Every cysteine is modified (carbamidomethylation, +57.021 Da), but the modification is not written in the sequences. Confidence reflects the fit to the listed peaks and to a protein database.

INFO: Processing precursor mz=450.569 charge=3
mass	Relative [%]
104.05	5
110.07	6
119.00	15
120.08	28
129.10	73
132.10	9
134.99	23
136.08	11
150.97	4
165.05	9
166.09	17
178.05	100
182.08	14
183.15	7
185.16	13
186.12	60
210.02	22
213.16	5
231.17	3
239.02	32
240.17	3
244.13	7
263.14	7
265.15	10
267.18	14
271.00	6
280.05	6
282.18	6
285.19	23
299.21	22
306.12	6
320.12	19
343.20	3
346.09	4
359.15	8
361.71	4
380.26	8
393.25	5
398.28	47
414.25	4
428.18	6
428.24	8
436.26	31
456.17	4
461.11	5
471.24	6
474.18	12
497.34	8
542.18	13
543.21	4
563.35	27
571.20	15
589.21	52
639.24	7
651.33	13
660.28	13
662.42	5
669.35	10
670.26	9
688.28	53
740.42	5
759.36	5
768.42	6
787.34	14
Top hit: KDDDDVVIGKVF [near certain]
Mods: none; Elemental formula: C60H96N14O21; Monoisotopic mass: 1348.6874 Da; Cleavages seen: 9 of 11; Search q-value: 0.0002; Species: Homo sapiens; Neutral mass: 1348.685 Da; Residues whose order the peaks leave open: K1-D2, I8-G9
Peak assignments:
- Imm-F, 120.08
- y1, 166.09
- b2, 244.13
- y2, 265.15
- y5^2, 282.18
- int. GKV, 285.19
- int. IGK, 299.21
- int. DDD, 346.09
- b3, 359.15
- y3, 393.25
- int. VIGK, 398.28
- b4-18, 456.17
- int. DDDD, 461.11
- b4, 474.18
- y5, 563.35
- b5-18, 571.20
- b5, 589.21
- a6, 660.28
- y6, 662.42
- b6, 688.28
- b7, 787.34

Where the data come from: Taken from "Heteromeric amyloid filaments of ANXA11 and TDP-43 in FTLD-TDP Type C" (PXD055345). Source species: Homo sapiens. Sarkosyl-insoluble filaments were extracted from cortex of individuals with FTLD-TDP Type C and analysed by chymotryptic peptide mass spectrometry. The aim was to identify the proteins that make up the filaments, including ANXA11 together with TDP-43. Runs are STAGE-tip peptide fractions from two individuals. The sample: material: prefrontal cortex, sarkosyl-insoluble filament extract; clinical group: FTLD-TDP type C; extract: sarkosyl-insoluble, chymotrypsin digest; fraction: 1. The protease used was chymotrypsin. The instrument in this experiment was Q Exactive Plus; ions were fragmented by HCD.